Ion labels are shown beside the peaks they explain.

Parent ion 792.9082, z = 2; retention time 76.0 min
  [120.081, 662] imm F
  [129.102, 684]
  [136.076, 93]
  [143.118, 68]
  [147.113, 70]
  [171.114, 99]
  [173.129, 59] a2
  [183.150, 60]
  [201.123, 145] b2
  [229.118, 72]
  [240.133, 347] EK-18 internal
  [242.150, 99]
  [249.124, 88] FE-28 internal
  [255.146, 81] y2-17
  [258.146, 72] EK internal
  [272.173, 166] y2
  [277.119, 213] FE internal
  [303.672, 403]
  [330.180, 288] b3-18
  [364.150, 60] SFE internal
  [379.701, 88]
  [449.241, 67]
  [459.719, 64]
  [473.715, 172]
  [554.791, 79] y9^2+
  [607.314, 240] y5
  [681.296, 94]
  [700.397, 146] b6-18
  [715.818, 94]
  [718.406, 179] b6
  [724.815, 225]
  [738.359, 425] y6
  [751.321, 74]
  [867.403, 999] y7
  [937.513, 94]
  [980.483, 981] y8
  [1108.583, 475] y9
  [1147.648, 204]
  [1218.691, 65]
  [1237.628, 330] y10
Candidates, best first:
1. LSFEKIEMFSTPR (confidence 99%)
Modified residues: none
Elemental formula: C72H113N17O21S
Theoretical neutral mass: 1583.8018 Da
Precursor error: +0.1 ppm
Share of listed intensity explained: 68%
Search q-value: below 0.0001
Protein: Glycine--tRNA ligase beta subunit (glyS, Q8CWY5)
Residues: 39-51
Taxon: Streptococcus mutans
Residues the ladder does not order: L1-S2, F9-T11, P12-R13

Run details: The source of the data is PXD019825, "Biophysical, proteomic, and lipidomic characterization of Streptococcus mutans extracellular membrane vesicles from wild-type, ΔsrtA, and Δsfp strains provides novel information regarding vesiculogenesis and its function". Sample: Streptococcus mutans serotype C. Sample conditions: material: cytoplasmic membrane; medium: Terleckyj defined medium; genotype: wild type. Enzymatic digestion was performed using trypsin. Acquisition was done on Q Exactive HF.